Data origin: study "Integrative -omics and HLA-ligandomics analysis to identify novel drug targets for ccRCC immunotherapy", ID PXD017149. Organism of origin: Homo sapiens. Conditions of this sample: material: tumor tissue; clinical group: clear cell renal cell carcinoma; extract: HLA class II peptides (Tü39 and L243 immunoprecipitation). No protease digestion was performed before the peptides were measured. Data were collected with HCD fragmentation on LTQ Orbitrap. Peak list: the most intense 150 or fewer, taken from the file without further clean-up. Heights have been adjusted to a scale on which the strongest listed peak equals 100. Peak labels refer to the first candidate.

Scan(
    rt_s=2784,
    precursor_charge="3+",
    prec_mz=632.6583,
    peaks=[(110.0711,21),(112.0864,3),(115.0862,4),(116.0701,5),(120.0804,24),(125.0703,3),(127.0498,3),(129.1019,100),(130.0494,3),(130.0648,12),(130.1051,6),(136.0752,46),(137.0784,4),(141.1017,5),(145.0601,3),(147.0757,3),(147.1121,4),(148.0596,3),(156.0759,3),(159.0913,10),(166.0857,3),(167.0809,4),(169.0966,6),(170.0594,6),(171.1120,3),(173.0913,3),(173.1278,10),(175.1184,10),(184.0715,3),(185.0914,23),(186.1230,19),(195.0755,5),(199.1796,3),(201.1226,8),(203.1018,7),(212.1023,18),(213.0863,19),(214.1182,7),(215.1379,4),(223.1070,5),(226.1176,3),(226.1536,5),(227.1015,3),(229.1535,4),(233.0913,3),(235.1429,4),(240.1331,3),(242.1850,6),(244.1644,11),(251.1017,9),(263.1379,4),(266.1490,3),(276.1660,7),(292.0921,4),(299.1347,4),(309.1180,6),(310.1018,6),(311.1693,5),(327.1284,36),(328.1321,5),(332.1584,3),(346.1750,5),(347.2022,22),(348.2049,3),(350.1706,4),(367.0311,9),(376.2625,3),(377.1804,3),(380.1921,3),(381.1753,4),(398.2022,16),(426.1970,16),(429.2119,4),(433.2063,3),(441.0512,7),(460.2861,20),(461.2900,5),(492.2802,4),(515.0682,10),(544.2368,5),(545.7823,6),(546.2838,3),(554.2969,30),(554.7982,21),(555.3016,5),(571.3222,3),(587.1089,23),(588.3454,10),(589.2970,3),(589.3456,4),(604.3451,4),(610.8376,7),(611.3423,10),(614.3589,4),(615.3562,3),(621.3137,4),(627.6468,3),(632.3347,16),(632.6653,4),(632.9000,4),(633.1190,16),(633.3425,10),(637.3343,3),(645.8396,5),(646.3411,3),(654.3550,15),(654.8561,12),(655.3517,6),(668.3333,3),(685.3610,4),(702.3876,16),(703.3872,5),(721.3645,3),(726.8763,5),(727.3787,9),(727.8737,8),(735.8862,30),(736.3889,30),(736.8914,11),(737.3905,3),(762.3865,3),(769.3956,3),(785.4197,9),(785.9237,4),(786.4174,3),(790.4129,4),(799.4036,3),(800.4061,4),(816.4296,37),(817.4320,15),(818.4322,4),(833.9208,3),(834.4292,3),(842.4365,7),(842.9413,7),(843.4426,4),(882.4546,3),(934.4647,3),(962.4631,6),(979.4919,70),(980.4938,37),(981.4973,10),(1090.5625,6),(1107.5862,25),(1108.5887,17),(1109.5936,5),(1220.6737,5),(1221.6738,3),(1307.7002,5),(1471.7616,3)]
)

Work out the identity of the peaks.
{"175.1184": "y1+ +R", "276.1660": "y2+ +T", "347.2022": "y3+ +A", "460.2861": "y4+ +L", "588.3454": "y5+ +Q", "702.3876": "y6+ +N", "816.4296": "y7+ +N", "979.4919": "y8+ +Y", "1107.5862": "y9+ +K", "554.2969": "y9++", "1220.6737": "y10+ +I", "610.8376": "y10++", "1307.7002": "y11+ +S", "654.3550": "y11++", "735.8862": "y12++ +Y", "785.4197": "y13++ +V", "842.4365": "y14++ +N", "213.0863": "b2+ +DP", "327.1284": "b3+ +N", "426.1970": "b4+ +V", "571.3222": "y5-NH3+", "685.3610": "y6-NH3+", "799.4036": "y7-NH3+", "962.4631": "y8-NH3+", "1090.5625": "y9-NH3+", "545.7823": "y9-NH3++", "645.8396": "y11-NH3++", "726.8763": "y12-H2O++", "727.3787": "y12-NH3++", "833.9208": "y14-NH3++", "882.4546": "y15-NH3++", "195.0755": "b2-H2O+", "309.1180": "b3-H2O+", "310.1018": "b3-NH3+", "185.0914": "a2+", "299.1347": "a3+", "398.2022": "a4+", "173.0913": "int. AT", "173.1278": "int. SI-CO", "186.1230": "int. NV-CO", "201.1226": "int. SI", "212.1023": "int. PN", "214.1182": "int. NV", "223.1070": "int. YS-CO", "233.0913": "int. YS-H2O", "235.1429": "int. VY-CO", "242.1850": "int. IK", "251.1017": "int. YS", "263.1379": "int. VY", "311.1693": "int. PNV", "332.1584": "int. VYS-H2O", "350.1706": "int. VYS", "377.1804": "int. NVY", "492.2802": "int. YSIK", "112.0864": "imm. R-NH3", "136.0752": "imm. Y", "137.0784": "imm. Y isotope", "328.1321": "b3+ isotope", "348.2049": "y3+ isotope", "461.2900": "y4+ isotope", "546.2838": "y9-NH3++ isotope", "554.7982": "y9++ isotope", "555.3016": "y9++ 2nd isotope", "589.3456": "y5+ isotope", "611.3423": "y10++ isotope", "646.3411": "y11-NH3++ isotope", "654.8561": "y11++ isotope", "655.3517": "y11++ 2nd isotope", "703.3872": "y6+ isotope", "727.8737": "y12-NH3++ isotope", "736.3889": "y12++ isotope", "736.8914": "y12++ 2nd isotope", "737.3905": "y12++ 3rd isotope", "785.9237": "y13++ isotope", "817.4320": "y7+ isotope", "818.4322": "y7+ 2nd isotope", "834.4292": "y14-NH3++ isotope", "842.9413": "y14++ isotope", "843.4426": "y14++ 2nd isotope", "980.4938": "y8+ isotope", "981.4973": "y8+ 2nd isotope", "1108.5887": "y9+ isotope", "1109.5936": "y9+ 2nd isotope", "1221.6738": "y10+ isotope"}

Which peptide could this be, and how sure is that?
DPNVYSIKYNNQLATR
Reliability: 99%

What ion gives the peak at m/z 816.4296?
Assignment for m/z 816.4296: y7+, i.e. the last 7 residues (NNQLATR), charge 1+.

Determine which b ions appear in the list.
b2, b3 and b4.

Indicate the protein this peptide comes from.
Integrin alpha-V (ITGAV, P06756), residues 226 to 241.

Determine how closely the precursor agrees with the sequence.
Calculation gives m/z 632.6585, hence an error of -0.3 ppm.